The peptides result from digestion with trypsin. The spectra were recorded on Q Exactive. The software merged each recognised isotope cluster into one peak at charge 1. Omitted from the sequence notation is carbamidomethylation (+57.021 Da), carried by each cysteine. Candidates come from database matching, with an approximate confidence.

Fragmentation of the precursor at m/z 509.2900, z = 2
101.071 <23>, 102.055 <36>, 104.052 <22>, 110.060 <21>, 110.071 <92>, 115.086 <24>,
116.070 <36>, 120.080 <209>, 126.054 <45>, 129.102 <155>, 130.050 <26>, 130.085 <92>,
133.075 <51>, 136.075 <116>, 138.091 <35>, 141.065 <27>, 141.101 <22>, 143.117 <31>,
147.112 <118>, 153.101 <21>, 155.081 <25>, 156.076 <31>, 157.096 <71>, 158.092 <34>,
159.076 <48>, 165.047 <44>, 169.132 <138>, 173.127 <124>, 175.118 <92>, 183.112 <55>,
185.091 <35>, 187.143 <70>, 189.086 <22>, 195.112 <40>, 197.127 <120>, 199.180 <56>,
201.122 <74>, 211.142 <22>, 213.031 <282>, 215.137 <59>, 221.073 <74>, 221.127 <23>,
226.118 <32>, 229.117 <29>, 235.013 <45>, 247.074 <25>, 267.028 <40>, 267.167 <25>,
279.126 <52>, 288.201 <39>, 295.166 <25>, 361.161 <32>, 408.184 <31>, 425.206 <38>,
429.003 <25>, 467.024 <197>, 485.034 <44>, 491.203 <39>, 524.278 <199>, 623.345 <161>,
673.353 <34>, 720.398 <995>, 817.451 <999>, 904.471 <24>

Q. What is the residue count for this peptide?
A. A total of 9 residues.

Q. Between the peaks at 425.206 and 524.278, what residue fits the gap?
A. The residue matching the gap of 99.072 is valine (V), residue mass 99.068.

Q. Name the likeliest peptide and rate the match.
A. ISPPVVSYR
Certainty: 0.99
Other candidates: n/a

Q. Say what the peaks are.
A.
175.118  y1
425.206  y3
524.278  y4
623.345  y5
720.398  y6
817.451  y7
904.471  y8
201.122  b2
158.092  y1-NH3
408.184  y3-NH3
183.112  b2-H2O
173.127  a2
157.096  int(SP-CO)
169.132  int(PV-CO)
185.091  int(SP)
195.112  int(PP)
197.127  int(PV)
136.075  Imm-Y